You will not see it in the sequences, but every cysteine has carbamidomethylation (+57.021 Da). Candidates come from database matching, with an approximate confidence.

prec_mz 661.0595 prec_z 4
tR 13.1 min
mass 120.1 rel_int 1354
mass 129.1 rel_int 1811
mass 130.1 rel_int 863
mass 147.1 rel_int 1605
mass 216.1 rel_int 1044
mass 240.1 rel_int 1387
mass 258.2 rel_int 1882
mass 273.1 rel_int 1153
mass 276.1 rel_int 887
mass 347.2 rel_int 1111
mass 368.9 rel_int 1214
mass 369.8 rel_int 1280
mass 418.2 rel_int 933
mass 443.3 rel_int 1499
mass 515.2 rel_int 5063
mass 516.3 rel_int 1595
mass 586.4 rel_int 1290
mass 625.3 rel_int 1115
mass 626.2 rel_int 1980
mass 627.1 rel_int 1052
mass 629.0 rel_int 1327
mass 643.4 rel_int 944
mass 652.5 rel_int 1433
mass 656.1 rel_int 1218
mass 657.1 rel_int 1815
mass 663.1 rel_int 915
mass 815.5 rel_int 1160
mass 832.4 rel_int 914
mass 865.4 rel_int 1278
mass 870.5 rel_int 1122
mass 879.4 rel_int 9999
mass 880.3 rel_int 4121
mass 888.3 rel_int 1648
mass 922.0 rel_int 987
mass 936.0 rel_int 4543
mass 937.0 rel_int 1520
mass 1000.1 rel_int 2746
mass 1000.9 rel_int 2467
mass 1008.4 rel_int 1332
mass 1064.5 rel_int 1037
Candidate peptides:
  FHRDEAEAEEREEELQQPAAEK (confidence 0.99)
Modified residues: none
Molecular formula: C110H169N33O43
Monoisotopic mass: 2640.2052 Da
Precursor mass error: +1.4 ppm
Bond coverage: 8 of 21
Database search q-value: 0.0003
Taxon: Drosophila melanogaster
Precursor neutral mass: 2640.209 Da
Residues the ladder does not order: F1-E7, A8-L15
Fragment matches:
* 120.1 = Imm-F
* 129.1 = y1-H2O
* 147.1 = y1
* 258.2 = y2-H2O or y5^2
* 276.1 = y2
* 347.2 = y3
* 418.2 = y4
* 515.2 = y5
* 516.3 = y5+i
* 586.4 = y15^3
* 625.3 = y6-H2O
* 626.2 = y6-NH3
* 627.1 = y6-NH3+i
* 643.4 = y6
* 832.4 = y21^3 or b21^3
* 879.4 = b14^2 or y15^2
* 936.0 = b15^2
* 1000.1 = b16^2

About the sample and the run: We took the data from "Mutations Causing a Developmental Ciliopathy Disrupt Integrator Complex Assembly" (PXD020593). The study's record names Drosophila melanogaster and Homo sapiens. Cleavage enzyme: trypsin. The data come from Orbitrap Fusion. Fragment m/z values are accurate only to about 0.5.